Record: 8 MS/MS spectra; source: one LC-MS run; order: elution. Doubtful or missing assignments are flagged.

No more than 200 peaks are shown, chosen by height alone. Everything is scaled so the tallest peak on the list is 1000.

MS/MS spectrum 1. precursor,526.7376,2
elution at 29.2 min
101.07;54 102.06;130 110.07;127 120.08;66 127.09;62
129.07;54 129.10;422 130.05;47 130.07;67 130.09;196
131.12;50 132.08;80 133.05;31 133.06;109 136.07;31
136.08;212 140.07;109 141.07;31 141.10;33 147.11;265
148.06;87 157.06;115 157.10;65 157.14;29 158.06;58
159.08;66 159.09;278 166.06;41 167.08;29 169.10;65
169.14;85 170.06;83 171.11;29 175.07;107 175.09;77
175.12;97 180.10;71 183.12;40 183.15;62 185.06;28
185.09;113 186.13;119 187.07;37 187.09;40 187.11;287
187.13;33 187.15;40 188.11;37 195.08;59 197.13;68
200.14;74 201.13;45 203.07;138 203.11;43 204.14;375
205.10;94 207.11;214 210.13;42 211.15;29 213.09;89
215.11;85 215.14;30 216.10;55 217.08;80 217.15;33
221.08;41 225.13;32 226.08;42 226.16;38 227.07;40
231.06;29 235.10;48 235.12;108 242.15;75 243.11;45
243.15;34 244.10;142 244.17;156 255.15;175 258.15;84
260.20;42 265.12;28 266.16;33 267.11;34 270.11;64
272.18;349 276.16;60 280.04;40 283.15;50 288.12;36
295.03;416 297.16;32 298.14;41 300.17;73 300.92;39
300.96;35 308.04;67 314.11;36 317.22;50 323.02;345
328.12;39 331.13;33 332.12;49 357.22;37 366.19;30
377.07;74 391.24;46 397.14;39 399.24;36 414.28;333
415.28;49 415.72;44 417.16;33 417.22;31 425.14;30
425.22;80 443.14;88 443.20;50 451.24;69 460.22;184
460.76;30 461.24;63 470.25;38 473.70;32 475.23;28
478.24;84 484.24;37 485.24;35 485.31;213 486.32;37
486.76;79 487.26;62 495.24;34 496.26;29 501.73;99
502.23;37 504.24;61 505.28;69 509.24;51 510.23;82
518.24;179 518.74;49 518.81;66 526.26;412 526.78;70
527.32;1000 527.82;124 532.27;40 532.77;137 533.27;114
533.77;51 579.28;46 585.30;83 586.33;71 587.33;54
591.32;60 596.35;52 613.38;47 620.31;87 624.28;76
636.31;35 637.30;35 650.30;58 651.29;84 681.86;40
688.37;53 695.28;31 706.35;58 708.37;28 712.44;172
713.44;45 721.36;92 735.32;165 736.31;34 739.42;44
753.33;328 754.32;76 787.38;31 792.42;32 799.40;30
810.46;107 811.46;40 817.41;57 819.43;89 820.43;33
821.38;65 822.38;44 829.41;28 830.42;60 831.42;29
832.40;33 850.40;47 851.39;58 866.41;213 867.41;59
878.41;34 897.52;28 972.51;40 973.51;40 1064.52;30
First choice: SDETN(deam)NFPK
Reliability: very likely
Error: +14.1 ppm
Explained intensity: 11%
Protein match: Cell wall protein (RAK27_04000, A0AAW9K657)
Labelled peaks: 102.06 imm(E), 120.08 imm(F), 129.10 y1-18, 130.09 y1-17, 147.11 y1, 175.07 a2, 185.06 b2-18, 203.07 b2, 226.16 y2-18, 244.17 y2, 391.24 y3, 505.28 y4, 620.31 y5, 721.36 y6, 832.40 y7-18, 850.40 y7

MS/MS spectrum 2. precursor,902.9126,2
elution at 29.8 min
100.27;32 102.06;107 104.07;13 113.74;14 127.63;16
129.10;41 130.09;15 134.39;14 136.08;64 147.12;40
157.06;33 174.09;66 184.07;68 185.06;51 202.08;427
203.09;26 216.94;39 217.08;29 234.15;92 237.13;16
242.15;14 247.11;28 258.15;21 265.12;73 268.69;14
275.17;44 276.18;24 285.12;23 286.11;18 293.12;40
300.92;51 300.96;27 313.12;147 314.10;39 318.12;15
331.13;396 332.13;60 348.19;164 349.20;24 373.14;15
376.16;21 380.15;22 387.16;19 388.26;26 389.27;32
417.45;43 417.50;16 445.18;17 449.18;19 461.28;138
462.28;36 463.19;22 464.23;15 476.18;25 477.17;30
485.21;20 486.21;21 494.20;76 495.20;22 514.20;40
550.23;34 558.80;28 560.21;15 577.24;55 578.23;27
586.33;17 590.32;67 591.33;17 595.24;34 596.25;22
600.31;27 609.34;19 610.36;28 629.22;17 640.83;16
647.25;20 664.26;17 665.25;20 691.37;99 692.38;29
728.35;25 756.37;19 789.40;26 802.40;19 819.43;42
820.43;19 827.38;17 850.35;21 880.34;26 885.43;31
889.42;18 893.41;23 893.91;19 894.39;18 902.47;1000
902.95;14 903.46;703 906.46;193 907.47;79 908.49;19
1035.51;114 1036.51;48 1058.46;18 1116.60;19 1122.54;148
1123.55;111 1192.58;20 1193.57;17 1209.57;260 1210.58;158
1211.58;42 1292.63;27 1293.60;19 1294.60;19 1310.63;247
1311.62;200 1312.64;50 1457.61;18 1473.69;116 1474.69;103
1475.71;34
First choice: NSEYTSSESQTELNSK with an M+1 precursor
Reliability: near certain
Explained intensity: 60%
Protein match: DUF4349 domain-containing protein (RAK27_06980, A0AAW9JUY3)
Labelled peaks: 102.06 imm(E), 129.10 y1-18, 130.09 y1-17, 136.08 imm(Y), 147.12 y1, 174.09 a2, 184.07 b2-18, 185.06 b2-17, 202.08 b2, 203.09 b2 M+1, 217.08 internal SE, 234.15 y2, 237.13 internal YT-28, 247.11 internal YT-18, 265.12 internal YT, 293.12 internal EY, 313.12 b3-18, 314.10 b3-17, 331.13 b3, 332.13 b3 M+1, 348.19 y3, 349.20 y3 M+1, 380.15 internal SEY, 461.28 y4, 476.18 b4-18, 477.17 b4-17, 494.20 b4, 495.20 b4 M+1, 577.24 b5-18, 590.32 y5, 595.24 b5, 664.26 b6-18, 665.25 b6-17, 691.37 y6, 692.38 y6 M+1, 728.35 y13-18(2+), 802.40 y7-17, 819.43 y7, 820.43 y7 M+1, 880.34 b8-18, 893.41 p-18(2+), 893.91 p-18(2+) M+1, 906.46 y8, 907.47 y8 M+1, 1035.51 y9, 1036.51 y9 M+1, 1122.54 y10, 1123.55 y10 M+1, 1209.57 y11, 1210.58 y11 M+1, 1211.58 y11 M+2, 1293.60 y12-17, 1294.60 y12-17 M+1, 1310.63 y12, 1311.62 y12 M+1, 1473.69 y13, 1474.69 y13 M+1, 1475.71 y13 M+2

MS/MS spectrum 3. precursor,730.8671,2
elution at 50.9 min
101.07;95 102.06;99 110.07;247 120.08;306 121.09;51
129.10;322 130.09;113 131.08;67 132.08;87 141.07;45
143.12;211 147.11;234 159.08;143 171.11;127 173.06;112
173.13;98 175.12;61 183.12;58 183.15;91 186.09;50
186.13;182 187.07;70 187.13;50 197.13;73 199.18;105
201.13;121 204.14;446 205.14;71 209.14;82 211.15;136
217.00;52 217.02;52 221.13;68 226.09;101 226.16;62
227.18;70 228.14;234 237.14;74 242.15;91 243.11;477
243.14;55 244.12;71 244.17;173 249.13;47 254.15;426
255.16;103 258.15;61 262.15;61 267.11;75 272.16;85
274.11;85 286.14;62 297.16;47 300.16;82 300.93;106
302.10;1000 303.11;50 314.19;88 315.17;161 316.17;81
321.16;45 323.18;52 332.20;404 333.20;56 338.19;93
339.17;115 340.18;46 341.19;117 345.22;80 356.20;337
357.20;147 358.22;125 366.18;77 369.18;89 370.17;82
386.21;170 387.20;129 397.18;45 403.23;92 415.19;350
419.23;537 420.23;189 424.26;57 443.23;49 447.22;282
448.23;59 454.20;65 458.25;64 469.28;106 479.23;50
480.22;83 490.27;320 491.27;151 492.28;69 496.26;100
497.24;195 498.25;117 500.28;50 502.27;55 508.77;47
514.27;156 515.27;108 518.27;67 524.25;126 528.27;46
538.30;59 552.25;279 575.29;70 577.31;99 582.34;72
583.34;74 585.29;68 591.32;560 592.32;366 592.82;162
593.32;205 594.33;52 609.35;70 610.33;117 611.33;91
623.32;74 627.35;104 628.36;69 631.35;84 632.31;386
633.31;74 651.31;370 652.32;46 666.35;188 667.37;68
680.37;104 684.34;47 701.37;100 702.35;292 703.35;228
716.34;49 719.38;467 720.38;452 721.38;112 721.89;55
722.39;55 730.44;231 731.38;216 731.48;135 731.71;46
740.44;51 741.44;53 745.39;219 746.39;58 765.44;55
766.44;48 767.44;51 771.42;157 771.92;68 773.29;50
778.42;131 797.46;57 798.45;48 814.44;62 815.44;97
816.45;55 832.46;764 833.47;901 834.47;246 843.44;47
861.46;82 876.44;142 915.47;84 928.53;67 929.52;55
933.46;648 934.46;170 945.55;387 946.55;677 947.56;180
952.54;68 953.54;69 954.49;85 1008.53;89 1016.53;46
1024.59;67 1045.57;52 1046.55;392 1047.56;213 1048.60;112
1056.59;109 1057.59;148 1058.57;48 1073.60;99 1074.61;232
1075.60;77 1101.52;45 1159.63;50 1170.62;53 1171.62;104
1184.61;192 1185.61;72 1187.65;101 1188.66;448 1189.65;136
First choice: DGEILGMIGQN(deam)GAGK
Reliability: near certain
Error: +15.0 ppm
Explained intensity: 24%
Labelled peaks: 101.07 imm(Q), 102.06 imm(E), 129.10 y1-18, 130.09 y1-17, 147.11 y1, 173.06 b2, 186.09 internal GAG, 186.13 y2-18, 187.13 y2-18 M+1, 204.14 y2, 205.14 y2 M+1, 258.15 y3-17, 274.11 a3, 300.16 internal GEI, 302.10 b3, 303.11 b3 M+1, 314.19 y4-18, 315.17 y4-17, 332.20 y4, 333.20 y4 M+1, 397.18 b4-18, 415.19 b4, 447.22 y5, 448.23 y5 M+1, 500.28 a5, 528.27 b5, 575.29 y6, 585.29 b6, 632.31 y7, 633.31 y7 M+1, 716.34 b7, 745.39 y8, 746.39 y8 M+1, 876.44 y9, 933.46 y10, 934.46 y10 M+1, 1046.55 y11, 1047.56 y11 M+1, 1159.63 y12

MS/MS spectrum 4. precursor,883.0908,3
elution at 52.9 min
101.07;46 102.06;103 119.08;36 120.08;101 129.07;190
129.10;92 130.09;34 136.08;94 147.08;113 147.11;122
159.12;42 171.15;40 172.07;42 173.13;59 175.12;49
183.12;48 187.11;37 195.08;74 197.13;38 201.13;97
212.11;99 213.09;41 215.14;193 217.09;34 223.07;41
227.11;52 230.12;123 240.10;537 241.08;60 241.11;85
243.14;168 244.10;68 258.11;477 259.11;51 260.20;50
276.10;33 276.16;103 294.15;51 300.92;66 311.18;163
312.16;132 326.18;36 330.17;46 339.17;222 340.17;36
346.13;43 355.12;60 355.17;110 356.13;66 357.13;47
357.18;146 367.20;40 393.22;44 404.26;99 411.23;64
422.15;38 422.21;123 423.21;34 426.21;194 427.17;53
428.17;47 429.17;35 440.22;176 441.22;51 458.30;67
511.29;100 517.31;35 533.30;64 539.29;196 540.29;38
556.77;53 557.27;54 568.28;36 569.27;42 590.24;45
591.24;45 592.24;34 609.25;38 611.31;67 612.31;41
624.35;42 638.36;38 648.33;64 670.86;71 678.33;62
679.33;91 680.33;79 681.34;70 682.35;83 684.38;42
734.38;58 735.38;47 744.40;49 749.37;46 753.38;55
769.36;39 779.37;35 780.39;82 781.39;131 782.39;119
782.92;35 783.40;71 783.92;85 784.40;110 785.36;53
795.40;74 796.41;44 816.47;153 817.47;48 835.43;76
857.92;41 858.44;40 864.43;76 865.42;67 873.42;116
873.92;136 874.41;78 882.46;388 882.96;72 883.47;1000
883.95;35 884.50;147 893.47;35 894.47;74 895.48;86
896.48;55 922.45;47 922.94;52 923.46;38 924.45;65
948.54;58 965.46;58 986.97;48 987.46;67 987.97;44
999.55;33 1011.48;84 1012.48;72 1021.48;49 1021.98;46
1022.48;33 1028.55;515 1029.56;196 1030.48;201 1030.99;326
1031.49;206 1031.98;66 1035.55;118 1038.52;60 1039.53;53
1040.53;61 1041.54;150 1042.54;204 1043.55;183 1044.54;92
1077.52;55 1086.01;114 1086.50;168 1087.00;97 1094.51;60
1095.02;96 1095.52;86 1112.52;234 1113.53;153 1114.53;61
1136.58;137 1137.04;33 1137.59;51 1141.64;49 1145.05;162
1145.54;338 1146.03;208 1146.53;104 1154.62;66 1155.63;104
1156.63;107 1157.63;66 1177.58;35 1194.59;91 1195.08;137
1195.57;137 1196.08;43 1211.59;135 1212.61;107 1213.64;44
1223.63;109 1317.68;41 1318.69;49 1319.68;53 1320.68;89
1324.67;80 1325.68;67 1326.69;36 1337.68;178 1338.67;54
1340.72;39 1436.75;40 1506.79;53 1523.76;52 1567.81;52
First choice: EQVTQSEEFN(deam)ELVTSEFDEKKE with an M+1 precursor
Reliability: toss-up
Competing matches: EQVTQSEEFNELVTSEFDEKKE with an M+2 precursor [toss-up]
The 1 Da shift has two readings: isotope or deamidation.
Protein match: Uncharacterized protein (RAK27_02155, A0AAW9JLP6)
Labelled peaks under the best match: 101.07 imm(Q), 102.06 a1, 120.08 imm(F), 230.12 a2, 240.10 b2-18, 241.08 b2-17, 258.11 b2, 259.11 b2 M+1, 276.16 y2, 339.17 b3-18, 340.17 b3-18 M+1, 346.13 internal SEE, 357.18 b3, 404.26 y3, 440.22 b4-18, 441.22 b4-18 M+1, 533.30 y4, 556.77 y9(2+), 557.27 y9(2+) M+1, 568.28 b5-18, 569.27 b5-17, 648.33 y5, 795.40 y6, 922.94 y15(2+), 924.45 y7, 987.46 y16(2+), 1011.48 y8, 1012.48 y8 M+1, 1030.99 y17(2+), 1031.49 y17(2+) M+1, 1031.98 y17(2+) M+2, 1086.01 y18-18(2+), 1086.50 y18-17(2+), 1087.00 y18-17(2+) M+1, 1094.51 y9-18, 1095.02 y18(2+), 1095.52 y18(2+) M+1, 1112.52 y9, 1113.53 y9 M+1, 1114.53 y9 M+2, 1145.54 y19(2+), 1146.03 y19(2+) M+1, 1146.53 y19(2+) M+2, 1211.59 y10, 1324.67 y11, 1325.68 y11 M+1, 1326.69 y11 M+2

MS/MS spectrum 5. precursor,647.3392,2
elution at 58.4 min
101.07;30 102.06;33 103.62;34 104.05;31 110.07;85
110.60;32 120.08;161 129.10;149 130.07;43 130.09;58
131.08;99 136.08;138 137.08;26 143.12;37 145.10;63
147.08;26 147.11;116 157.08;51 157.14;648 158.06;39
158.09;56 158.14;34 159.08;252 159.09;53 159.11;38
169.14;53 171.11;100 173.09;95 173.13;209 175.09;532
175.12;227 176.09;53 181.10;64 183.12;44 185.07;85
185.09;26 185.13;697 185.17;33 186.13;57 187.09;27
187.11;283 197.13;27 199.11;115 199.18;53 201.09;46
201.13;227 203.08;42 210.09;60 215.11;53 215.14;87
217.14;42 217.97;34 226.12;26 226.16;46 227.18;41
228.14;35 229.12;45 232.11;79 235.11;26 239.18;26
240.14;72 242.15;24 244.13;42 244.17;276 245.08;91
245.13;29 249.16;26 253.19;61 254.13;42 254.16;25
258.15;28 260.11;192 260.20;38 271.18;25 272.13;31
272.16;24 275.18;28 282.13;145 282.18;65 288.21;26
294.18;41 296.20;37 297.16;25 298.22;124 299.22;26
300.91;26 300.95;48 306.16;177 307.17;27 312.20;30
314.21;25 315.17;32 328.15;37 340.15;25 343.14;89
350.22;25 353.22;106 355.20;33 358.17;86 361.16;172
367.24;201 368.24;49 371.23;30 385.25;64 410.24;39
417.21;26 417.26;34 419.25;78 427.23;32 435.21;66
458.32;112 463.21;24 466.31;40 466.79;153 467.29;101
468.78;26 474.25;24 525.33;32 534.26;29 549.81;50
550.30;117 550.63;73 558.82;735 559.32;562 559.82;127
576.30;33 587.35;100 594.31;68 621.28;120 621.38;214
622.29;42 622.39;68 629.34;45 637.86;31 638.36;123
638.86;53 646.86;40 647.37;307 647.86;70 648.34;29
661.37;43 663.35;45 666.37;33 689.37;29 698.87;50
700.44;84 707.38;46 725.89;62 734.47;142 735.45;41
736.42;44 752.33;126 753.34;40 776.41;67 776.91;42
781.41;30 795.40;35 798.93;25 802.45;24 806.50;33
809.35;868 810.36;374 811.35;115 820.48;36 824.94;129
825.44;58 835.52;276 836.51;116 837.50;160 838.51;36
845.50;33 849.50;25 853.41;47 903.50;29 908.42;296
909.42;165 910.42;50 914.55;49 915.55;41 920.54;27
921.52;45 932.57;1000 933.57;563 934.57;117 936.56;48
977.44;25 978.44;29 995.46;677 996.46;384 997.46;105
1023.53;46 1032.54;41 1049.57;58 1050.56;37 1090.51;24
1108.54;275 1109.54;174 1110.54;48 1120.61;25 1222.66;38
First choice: ALLSVGMWEMR with an M+1 precursor
Reliability: near certain
Explained intensity: 32%
Protein match: Metal ABC transporter ATP-binding protein (RAK27_03920, A0AAW9K237)
Labelled peaks: 102.06 imm(E), 104.05 imm(M), 157.14 a2, 158.09 y1-17, 158.14 a2 M+1, 159.09 imm(W), 175.12 y1, 185.13 b2, 186.13 b2 M+1, 226.12 internal SVG-18, 244.13 internal SVG, 296.20 internal LLS-18, 298.22 b3, 299.22 b3 M+1, 306.16 y2, 307.17 y2 M+1, 314.21 internal LLS, 367.24 b4-18, 368.24 b4-18 M+1, 385.25 b4, 466.31 b5-18, 621.28 y4, 622.29 y4 M+1, 752.33 y5, 809.35 y6, 810.36 y6 M+1, 908.42 y7, 909.42 y7 M+1, 910.42 y7 M+2, 977.44 y8-18, 978.44 y8-17, 995.46 y8, 996.46 y8 M+1, 997.46 y8 M+2, 1108.54 y9, 1109.54 y9 M+1, 1110.54 y9 M+2

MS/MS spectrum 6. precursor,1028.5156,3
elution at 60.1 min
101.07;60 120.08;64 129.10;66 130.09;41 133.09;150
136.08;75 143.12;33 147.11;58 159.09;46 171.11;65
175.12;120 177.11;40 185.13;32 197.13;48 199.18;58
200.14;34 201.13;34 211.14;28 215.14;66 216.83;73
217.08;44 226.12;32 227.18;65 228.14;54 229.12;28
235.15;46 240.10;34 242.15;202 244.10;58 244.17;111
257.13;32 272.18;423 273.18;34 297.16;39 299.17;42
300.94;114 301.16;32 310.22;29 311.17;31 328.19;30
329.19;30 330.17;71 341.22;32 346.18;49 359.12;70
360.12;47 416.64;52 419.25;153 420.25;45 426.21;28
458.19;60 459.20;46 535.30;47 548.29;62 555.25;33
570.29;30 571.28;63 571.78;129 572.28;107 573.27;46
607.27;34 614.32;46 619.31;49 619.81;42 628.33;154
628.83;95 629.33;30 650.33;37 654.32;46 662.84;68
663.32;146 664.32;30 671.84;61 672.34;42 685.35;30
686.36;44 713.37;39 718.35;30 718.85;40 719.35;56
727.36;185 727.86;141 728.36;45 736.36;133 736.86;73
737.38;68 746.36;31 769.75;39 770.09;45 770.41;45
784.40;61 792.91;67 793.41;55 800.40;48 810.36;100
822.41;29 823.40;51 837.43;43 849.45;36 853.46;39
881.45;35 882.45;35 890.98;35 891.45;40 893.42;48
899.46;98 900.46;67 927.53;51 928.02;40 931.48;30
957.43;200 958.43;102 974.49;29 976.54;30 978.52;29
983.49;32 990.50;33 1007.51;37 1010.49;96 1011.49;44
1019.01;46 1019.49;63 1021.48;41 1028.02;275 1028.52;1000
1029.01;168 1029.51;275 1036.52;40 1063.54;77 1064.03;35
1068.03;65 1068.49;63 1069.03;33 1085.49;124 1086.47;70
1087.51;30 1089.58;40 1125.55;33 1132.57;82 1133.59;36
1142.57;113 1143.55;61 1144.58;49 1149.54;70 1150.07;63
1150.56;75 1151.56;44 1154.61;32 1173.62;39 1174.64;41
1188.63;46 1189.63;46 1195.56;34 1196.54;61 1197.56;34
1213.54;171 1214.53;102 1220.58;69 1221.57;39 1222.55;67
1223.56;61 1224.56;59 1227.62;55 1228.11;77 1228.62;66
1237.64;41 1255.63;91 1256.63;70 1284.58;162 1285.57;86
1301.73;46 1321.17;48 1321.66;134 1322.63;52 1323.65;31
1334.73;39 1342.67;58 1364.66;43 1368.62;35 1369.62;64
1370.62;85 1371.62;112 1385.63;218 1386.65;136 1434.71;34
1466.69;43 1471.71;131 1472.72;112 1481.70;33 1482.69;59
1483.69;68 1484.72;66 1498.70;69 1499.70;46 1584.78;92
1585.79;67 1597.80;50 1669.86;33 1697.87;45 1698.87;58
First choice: ETADRLNVENISEIITAQQFM(ox)DEFPR with an M+1 precursor
Reliability: near certain
Explained intensity: 49%
Protein match: asparagine synthase (glutamine-hydrolyzing) (asnB, A0AAW9JPU1)
Labelled peaks: 101.07 imm(Q), 120.08 imm(F), 175.12 y1, 197.13 internal IT-18, 199.18 internal II-28, 200.14 internal LN-28, 201.13 internal IS, 215.14 internal IT, 217.08 internal SE, 227.18 internal II, 228.14 internal LN, 229.12 internal VE, 244.10 internal EN, 257.13 internal QQ, 272.18 y2, 273.18 y2 M+1, 301.16 internal TAQ, 330.17 internal ISE, 419.25 y3, 420.25 y3 M+1, 548.29 y4, 555.25 b5-18, 571.78 b10(2+), 572.28 b10(2+) M+1, 573.27 b5, 607.27 y9(2+), 619.31 b11-18(2+), 619.81 b11-18(2+) M+1, 628.33 b11(2+), 628.83 b11(2+) M+1, 629.33 b11(2+) M+2, 662.84 b12-18(2+), 663.32 b12-17(2+), 671.84 b12(2+), 672.34 b12(2+) M+1, 686.36 b6, 727.36 b13-18(2+), 727.86 b13-18(2+) M+1, 728.36 b13-18(2+) M+2, 736.36 b13(2+), 784.40 b14-17(2+), 792.91 b14(2+), 793.41 b14(2+) M+1, 800.40 b7, 810.36 y6, 849.45 b15(2+), 881.45 b8-18, 882.45 b8-17, 890.98 b16-18(2+), 891.45 b16-17(2+), 893.42 y7-64, 899.46 b8, 900.46 b8 M+1, 957.43 y7, 958.43 y7 M+1, 990.50 b18-18(2+), 1010.49 b9-18, 1011.49 b9-18 M+1, 1019.01 y17-18(2+), 1019.49 y17-17(2+), 1021.48 y8-64, 1063.54 b19(2+), 1085.49 y8, 1142.57 b10, 1149.54 y9-64, 1213.54 y9, 1220.58 y10-64, 1237.64 b11-18, 1255.63 b11, 1256.63 b11 M+1, 1284.58 y10, 1323.65 b23-18(2+), 1342.67 b12, 1368.62 y11-17, 1369.62 y11-17 M+1, 1370.62 y11-17 M+2, 1371.62 y11-17 M+3, 1385.63 y11, 1434.71 y12-64, 1471.71 b13, 1472.72 b13 M+1, 1481.70 y12-17, 1482.69 y12-17 M+1, 1483.69 y12-17 M+2, 1498.70 y12, 1499.70 y12 M+1, 1584.78 b14, 1585.79 b14 M+1, 1697.87 b15, 1698.87 b15 M+1

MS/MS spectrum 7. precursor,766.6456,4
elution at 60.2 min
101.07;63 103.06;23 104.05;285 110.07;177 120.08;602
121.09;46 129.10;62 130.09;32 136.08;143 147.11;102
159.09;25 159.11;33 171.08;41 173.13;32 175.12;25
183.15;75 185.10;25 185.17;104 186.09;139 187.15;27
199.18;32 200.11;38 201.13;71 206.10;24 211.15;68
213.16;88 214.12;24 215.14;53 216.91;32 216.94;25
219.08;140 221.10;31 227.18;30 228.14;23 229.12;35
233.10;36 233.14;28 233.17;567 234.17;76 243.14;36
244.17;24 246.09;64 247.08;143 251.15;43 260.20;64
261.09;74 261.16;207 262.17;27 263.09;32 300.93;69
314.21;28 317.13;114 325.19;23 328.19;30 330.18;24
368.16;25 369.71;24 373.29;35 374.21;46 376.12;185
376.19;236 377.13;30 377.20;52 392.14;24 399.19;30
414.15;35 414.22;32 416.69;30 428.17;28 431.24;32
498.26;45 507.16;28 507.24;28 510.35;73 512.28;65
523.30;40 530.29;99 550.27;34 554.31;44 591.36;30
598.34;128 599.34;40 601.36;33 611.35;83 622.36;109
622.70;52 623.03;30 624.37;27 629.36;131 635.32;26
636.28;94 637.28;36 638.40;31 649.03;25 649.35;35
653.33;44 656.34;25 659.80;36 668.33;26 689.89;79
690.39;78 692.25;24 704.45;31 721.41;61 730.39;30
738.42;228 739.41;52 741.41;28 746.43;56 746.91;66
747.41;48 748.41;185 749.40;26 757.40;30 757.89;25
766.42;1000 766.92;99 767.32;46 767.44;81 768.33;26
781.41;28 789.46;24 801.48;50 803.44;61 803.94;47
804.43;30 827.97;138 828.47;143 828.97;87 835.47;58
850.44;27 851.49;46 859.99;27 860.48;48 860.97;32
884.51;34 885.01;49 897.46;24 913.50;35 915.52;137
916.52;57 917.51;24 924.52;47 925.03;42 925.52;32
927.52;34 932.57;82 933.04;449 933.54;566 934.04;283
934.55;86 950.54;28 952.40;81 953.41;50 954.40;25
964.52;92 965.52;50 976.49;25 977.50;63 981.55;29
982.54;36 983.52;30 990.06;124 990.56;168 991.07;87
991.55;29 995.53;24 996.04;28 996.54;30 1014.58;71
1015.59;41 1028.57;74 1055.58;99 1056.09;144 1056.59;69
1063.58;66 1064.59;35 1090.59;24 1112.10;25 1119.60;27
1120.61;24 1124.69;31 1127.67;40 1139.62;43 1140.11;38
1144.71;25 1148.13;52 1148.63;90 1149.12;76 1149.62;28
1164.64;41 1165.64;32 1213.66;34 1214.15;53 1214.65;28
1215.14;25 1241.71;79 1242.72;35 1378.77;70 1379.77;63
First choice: FLDMEMGQMNPIYLHNLVNYQHILK with an M+2 precursor
Reliability: near certain
Explained intensity: 62%
Protein match: DNA replication and repair protein RecF (recF, A0AAW9JWR9)
Labelled peaks: 101.07 imm(Q), 104.05 imm(M), 110.07 imm(H), 120.08 imm(F), 121.09 imm(F) M+1, 129.10 y1-18, 130.09 y1-17, 136.08 imm(Y), 147.11 y1, 183.15 internal PI-28, 185.17 internal LV-28, 186.09 internal GQ, 187.15 y3(2+), 199.18 internal IL-28, 201.13 internal LD-28, 211.15 internal PI, 213.16 internal LV, 214.12 internal VN, 219.08 internal DM-28, 227.18 internal IL, 228.14 internal NL, 229.12 internal LD, 233.10 internal ME-28, 233.17 a2, 234.17 a2 M+1, 246.09 internal MN, 247.08 internal DM, 251.15 internal LH, 260.20 y2, 261.09 internal ME, 261.16 b2, 262.17 b2 M+1, 317.13 internal MGQ, 325.19 internal NPI, 373.29 y3, 374.21 internal PIY, 376.12 internal DME, 376.19 b3, 377.13 internal DME M+1, 377.20 b3 M+1, 392.14 internal MEM, 414.22 internal YLH, 507.16 internal DMEM, 507.24 b4, 510.35 y4, 622.36 y15(3+), 622.70 y15(3+) M+1, 623.03 y15(3+) M+2, 636.28 b5, 637.28 b5 M+1, 638.40 y5, 689.89 y11(2+), 690.39 y11(2+) M+1, 746.43 y12(2+), 801.48 y6, 827.97 y13(2+), 828.47 y13(2+) M+1, 828.97 y13(2+) M+2, 884.51 y14(2+), 885.01 y14(2+) M+1, 915.52 y7, 916.52 y7 M+1, 924.52 y15-17(2+), 925.03 y15-17(2+) M+1, 933.04 y15(2+), 933.54 y15(2+) M+1, 934.04 y15(2+) M+2, 952.40 b8, 953.41 b8 M+1, 954.40 b8 M+2, 981.55 y16-17(2+), 990.06 y16(2+), 990.56 y16(2+) M+1, 991.07 y16(2+) M+2, 1014.58 y8, 1015.59 y8 M+1, 1055.58 y17(2+), 1056.09 y17(2+) M+1, 1056.59 y17(2+) M+2, 1119.60 y18(2+), 1127.67 y9, 1139.62 y19-17(2+), 1140.11 y19-17(2+) M+1, 1148.13 y19(2+), 1148.63 y19(2+) M+1, 1149.12 y19(2+) M+2, 1149.62 y19(2+) M+3, 1213.66 y20(2+), 1214.15 y20(2+) M+1, 1214.65 y20(2+) M+2, 1215.14 y20(2+) M+3, 1241.71 y10, 1242.72 y10 M+1, 1378.77 y11, 1379.77 y11 M+1

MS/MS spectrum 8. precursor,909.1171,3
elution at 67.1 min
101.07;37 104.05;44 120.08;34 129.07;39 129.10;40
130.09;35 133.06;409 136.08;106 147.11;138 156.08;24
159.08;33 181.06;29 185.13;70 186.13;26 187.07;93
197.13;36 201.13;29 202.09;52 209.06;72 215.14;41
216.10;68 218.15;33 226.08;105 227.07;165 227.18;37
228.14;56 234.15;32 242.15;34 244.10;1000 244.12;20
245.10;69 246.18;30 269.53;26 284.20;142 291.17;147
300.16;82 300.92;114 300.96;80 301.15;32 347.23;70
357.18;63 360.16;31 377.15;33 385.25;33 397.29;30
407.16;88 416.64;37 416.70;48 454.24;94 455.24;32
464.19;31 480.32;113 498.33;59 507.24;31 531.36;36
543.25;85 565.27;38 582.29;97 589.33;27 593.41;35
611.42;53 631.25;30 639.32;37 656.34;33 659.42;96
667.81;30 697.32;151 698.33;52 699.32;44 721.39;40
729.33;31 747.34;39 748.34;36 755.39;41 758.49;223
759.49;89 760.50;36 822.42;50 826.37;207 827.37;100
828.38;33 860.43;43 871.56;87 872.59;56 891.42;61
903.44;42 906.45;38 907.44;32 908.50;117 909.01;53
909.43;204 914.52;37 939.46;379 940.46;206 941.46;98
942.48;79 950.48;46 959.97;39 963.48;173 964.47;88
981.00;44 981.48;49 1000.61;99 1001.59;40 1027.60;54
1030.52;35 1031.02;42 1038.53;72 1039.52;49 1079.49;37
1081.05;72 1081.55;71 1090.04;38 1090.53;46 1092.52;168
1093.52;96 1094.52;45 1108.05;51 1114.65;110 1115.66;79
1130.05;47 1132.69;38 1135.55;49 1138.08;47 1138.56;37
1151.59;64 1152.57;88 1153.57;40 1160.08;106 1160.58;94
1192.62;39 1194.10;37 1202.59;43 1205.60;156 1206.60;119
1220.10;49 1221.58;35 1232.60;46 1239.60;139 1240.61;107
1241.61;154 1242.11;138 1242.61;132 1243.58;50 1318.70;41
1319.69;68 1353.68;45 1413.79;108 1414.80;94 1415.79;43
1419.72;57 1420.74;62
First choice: no confident match

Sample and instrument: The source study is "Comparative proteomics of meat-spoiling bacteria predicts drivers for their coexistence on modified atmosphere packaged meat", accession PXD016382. The digest was prepared with trypsin. Instrument and fragmentation method: Q Exactive HF-X, HCD.